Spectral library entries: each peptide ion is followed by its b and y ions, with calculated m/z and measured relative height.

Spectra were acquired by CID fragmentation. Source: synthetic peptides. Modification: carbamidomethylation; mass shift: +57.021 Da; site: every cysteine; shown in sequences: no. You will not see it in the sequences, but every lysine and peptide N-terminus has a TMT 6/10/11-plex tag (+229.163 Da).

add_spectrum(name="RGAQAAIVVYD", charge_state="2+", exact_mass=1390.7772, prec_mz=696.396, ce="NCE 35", mz=np.array([297.108, 357.216, 386.271, 392.735, 396.177, 449.277, 495.245, 498.811, 514.330, 548.345, 608.329, 629.877, 642.388, 679.366, 713.426, 750.403, 784.463, 897.547, 996.615, 1095.684]), intensity=np.array([80, 10, 10, 110, 20, 330, 20, 830, 10, 1000, 30, 680, 30, 110, 10, 10, 50, 130, 150, 140]), assignment=["y2+", "b5++", "b1+", "b6++", "y3+", "b7++", "y4+", "b8++", "b3+", "b9++", "y5+", "b10++", "b4+", "y6+", "b5+", "y7+", "b6+", "b7+", "b8+", "b9+"])

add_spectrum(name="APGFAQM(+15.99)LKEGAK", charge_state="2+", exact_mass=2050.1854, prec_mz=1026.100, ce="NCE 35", mz=np.array([301.207, 376.276, 447.313, 455.282, 504.334, 602.350, 633.377, 673.387, 689.910, 709.915, 725.429, 774.436, 798.963, 801.446, 802.947, 838.466, 876.000, 948.481, 990.635, 1061.565, 1103.719, 1250.754, 1378.813, 1418.823, 1449.850, 1547.866, 1596.918, 1675.924, 1750.993]), intensity=np.array([109, 146, 36, 36, 273, 109, 127, 109, 36, 18, 18, 73, 36, 146, 73, 73, 1000, 218, 182, 36, 109, 55, 36, 55, 36, 109, 36, 73, 218]), assignment=["b1+", "y1+", "y2+", "b3+", "y3+", "b4+", "y4+", "b5+", "y8++", "b9++", "y9++", "b10++", "y10++", "b6+", "b11++", "b12++", "y12++", "b7+", "y5+", "b8+", "y6+", "y7+", "y8+", "b9+", "y9+", "b10+", "y10+", "b12+", "y12+"])

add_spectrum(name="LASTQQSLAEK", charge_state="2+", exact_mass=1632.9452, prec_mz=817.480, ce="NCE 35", mz=np.array([343.254, 376.276, 388.739, 414.291, 452.769, 501.323, 505.318, 516.798, 576.355, 602.371, 610.838, 646.356, 689.440, 730.430, 776.472, 858.488, 904.530, 945.520, 1032.589, 1058.604, 1129.641, 1133.636, 1220.668, 1258.684, 1291.706]), intensity=np.array([690, 900, 40, 570, 10, 470, 560, 20, 890, 320, 10, 60, 500, 620, 950, 590, 530, 460, 390, 490, 510, 470, 720, 740, 1000]), assignment=["b1+", "y1+", "y5++", "b2+", "y6++", "b3+", "y2+", "y7++", "y3+", "b4+", "y9++", "y10++", "y4+", "b5+", "y5+", "b6+", "y6+", "b7+", "y7+", "b8+", "b9+", "y8+", "y9+", "b10+", "y10+"])

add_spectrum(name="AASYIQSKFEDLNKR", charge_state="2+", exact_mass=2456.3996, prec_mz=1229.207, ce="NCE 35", mz=np.array([372.244, 459.276, 532.377, 622.340, 646.420, 735.424, 754.453, 759.504, 797.969, 849.959, 861.999, 863.482, 874.531, 918.541, 950.514, 963.522, 1000.073, 1003.573, 1043.589, 1079.107, 1142.151, 1150.642, 1307.772, 1454.841, 1507.900, 1583.883, 1594.932, 1698.910, 1722.990, 1811.994, 1836.074, 1926.037, 1999.138]), intensity=np.array([20, 80, 30, 140, 40, 90, 10, 1000, 20, 20, 30, 140, 240, 40, 40, 50, 80, 90, 100, 120, 290, 470, 150, 70, 50, 230, 140, 960, 70, 40, 50, 30, 20]), assignment=["b2+", "b3+", "y2+", "b4+", "y3+", "b5+", "y8++", "y4+", "y9++", "b11++", "y10++", "b6+", "y5+", "y11++", "b7+", "b13++", "y12++", "y6+", "y13++", "y14++", "b14++", "y7+", "b8+", "b9+", "y8+", "b10+", "y9+", "b11+", "y10+", "b12+", "y11+", "b13+", "y12+"])

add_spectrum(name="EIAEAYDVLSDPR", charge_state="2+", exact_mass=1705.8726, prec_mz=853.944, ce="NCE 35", mz=np.array([272.172, 359.213, 472.297, 474.231, 543.334, 587.315, 618.299, 672.377, 686.383, 743.414, 801.410, 906.477, 964.473, 1021.504, 1035.510, 1120.572, 1164.553, 1233.656, 1235.590, 1320.688, 1348.674, 1435.715]), intensity=np.array([330, 50, 40, 10, 30, 10, 10, 50, 100, 50, 20, 40, 20, 160, 30, 60, 30, 70, 40, 20, 30, 1000]), assignment=["y2+", "b1+", "b2+", "y4+", "b3+", "y5+", "y11++", "b4+", "y6+", "b5+", "y7+", "b6+", "y8+", "b7+", "y9+", "b8+", "y10+", "b9+", "y11+", "b10+", "y12+", "b11+"])

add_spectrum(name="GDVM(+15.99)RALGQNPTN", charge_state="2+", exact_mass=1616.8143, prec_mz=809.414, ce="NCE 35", mz=np.array([331.161, 402.219, 445.204, 501.287, 559.275, 587.316, 630.284, 644.337, 692.864, 743.368, 970.506, 988.545, 1173.625, 1216.610, 1287.668]), intensity=np.array([222, 667, 111, 111, 111, 111, 333, 1000, 333, 1000, 111, 333, 111, 333, 222]), assignment=["y3+", "b2+", "y4+", "b3+", "y10++", "b9++", "y6+", "b10++", "b11++", "y7+", "y9+", "b7+", "b9+", "y11+", "b10+"])

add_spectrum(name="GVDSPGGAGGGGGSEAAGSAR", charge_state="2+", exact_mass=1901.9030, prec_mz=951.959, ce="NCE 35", mz=np.array([287.192, 386.260, 390.210, 461.247, 501.287, 532.284, 588.319, 658.303, 661.326, 685.372, 742.393, 748.358, 799.415, 805.380, 862.401, 870.452, 919.423, 927.473, 976.444, 984.495, 1033.466, 1041.516, 1098.538, 1104.503, 1155.559, 1161.524, 1218.546, 1242.591, 1315.599, 1371.634, 1402.631, 1442.671, 1513.708, 1517.657, 1570.729, 1616.726, 1728.799]), intensity=np.array([40, 80, 10, 10, 980, 110, 170, 20, 20, 10, 40, 20, 60, 20, 50, 100, 60, 60, 50, 30, 130, 30, 30, 50, 30, 60, 120, 20, 340, 80, 1000, 40, 30, 70, 10, 10, 30]), assignment=["b1+", "b2+", "y4+", "y5+", "b3+", "y6+", "b4+", "y17++", "y7+", "b5+", "b6+", "y8+", "b7+", "y9+", "y10+", "b8+", "y11+", "b9+", "y12+", "b10+", "y13+", "b11+", "b12+", "y14+", "b13+", "y15+", "y16+", "b14+", "y17+", "b15+", "y18+", "b16+", "b17+", "y19+", "b18+", "y20+", "b20+"])